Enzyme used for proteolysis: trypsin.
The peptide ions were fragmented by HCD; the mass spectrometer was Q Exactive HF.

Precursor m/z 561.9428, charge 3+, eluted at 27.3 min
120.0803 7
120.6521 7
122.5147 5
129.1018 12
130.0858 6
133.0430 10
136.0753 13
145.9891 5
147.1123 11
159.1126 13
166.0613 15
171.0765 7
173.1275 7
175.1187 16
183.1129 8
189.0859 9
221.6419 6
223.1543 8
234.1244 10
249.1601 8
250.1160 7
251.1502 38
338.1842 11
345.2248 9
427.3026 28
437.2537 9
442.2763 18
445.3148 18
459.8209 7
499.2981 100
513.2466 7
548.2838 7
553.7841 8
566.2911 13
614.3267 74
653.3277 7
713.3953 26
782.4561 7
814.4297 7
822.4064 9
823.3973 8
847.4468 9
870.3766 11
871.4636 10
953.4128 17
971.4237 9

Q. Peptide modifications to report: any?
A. Yes. Reportable: carbamidomethylation on C7.

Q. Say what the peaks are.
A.
133.04	immonium C(cam)
175.12	y1
221.64	y4(2+)
223.15	a2
251.15	b2
338.18	b3
345.22	y3
437.25	b4
442.28	y4
499.30	y5
548.28	b5-H2O
566.29	b5
614.33	y6
653.33	b6
713.40	y7
870.38	b8
871.46	y9
953.41	b9-H2O
971.42	b9

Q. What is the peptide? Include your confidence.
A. IHSVESC(+57.02)GTVDGPGIR
Chance of being right: 0.99
Alternative assignments: none

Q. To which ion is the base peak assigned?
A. m/z: 499.2981 | Ion: y5 | Description: the last 5 residues (GPGIR), charge 1+

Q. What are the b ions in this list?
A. b2, b3, b4, b5, b6, b8 and b9.